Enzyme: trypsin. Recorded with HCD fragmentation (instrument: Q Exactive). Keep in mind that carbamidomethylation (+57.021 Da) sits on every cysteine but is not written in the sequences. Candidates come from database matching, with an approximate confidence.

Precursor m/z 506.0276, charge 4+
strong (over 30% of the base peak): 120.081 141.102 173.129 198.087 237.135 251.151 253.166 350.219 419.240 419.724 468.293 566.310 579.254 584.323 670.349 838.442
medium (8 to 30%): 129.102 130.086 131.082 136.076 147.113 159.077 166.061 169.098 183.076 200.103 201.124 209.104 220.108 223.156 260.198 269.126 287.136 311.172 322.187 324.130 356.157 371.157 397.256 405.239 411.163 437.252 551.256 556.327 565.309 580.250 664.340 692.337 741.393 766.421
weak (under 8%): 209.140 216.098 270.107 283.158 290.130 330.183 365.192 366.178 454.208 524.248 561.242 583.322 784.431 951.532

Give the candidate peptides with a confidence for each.
VHLSFLSAQSLPASDAHLK, confident, 99%

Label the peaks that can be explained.
120.081 is immonium F | 129.102 is y1-H2O | 130.086 is y1-NH3 | 131.082 is SA-CO internal | 141.102 is PA-CO internal | 147.113 is y1 | 159.077 is SA internal | 169.098 is PA internal | 173.129 is LS-CO internal | 198.087 is QS-H2O internal | 200.103 is AQ internal | 201.124 is LS internal | 209.104 is AH internal | 209.140 is a2 | 216.098 is QS internal | 223.156 is HL-CO internal | 237.135 is b2 | 251.151 is HL internal | 260.198 is y2 | 269.126 is SAQ-H2O internal | 283.158 is y5-H2O²⁺ | 287.136 is SAQ internal | 322.187 is AHL internal | 324.130 is DAH internal | 350.219 is b3 | 371.157 is PASD internal | 397.256 is y3 | 411.163 is SDAH internal | 419.240 is b4-H2O | 419.724 is y8²⁺ | 437.252 is b4 | 468.293 is y4 | 556.327 is a5 | 565.309 is y5-H2O | 566.310 is b5-H2O | 579.254 is PASDAH internal | 583.322 is y5 | 584.323 is b5 | 670.349 is y6 | 741.393 is y7 | 766.421 is b7-H2O | 784.431 is b7 | 838.442 is y8 | 951.532 is y9

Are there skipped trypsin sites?
No missed sites.